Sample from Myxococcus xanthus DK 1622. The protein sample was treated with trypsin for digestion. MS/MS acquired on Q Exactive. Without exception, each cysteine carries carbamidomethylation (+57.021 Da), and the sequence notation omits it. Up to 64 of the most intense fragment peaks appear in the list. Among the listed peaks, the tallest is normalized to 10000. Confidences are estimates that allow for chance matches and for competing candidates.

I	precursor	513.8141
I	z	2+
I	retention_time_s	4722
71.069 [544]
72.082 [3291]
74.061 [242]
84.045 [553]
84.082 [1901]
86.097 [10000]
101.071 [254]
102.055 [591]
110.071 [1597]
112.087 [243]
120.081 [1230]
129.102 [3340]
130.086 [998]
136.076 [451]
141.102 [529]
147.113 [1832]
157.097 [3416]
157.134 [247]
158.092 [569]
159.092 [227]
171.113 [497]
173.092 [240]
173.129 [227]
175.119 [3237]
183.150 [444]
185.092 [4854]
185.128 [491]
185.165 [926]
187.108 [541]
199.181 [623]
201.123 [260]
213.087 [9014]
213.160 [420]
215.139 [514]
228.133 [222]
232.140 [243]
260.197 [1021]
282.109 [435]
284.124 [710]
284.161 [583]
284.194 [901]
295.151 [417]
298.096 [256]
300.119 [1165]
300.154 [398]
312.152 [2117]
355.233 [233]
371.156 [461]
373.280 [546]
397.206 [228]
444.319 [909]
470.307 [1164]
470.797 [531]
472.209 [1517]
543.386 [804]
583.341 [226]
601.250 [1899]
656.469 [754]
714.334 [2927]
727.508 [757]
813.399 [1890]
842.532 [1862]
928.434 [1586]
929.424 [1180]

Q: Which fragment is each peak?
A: y1 +K at 147.113; y2 +L at 260.197; y3 +L at 373.280; y4 +A at 444.319; y5 +V at 543.386; y6 +L at 656.469; y7 +A at 727.508; y8 +D at 842.532; b2 +SP at 185.092; b3 +D at 300.119; b4 +A at 371.156; y1-H2O at 129.102; y1-NH3 at 130.086; b3-H2O at 282.109; a2 at 157.097; internal AL-CO at 157.134; internal VA at 171.113; internal AL at 185.128; internal LV-CO at 185.165; internal PD at 213.087; internal LV at 213.160; internal PDA at 284.124; internal ALV at 284.194; internal DAL at 300.154; internal ALVA at 355.233; internal PDAL at 397.206; immonium V at 72.082; immonium K-NH3 at 84.082; immonium L/I at 86.097

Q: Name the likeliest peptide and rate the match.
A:
- SPDALVALLK: 99%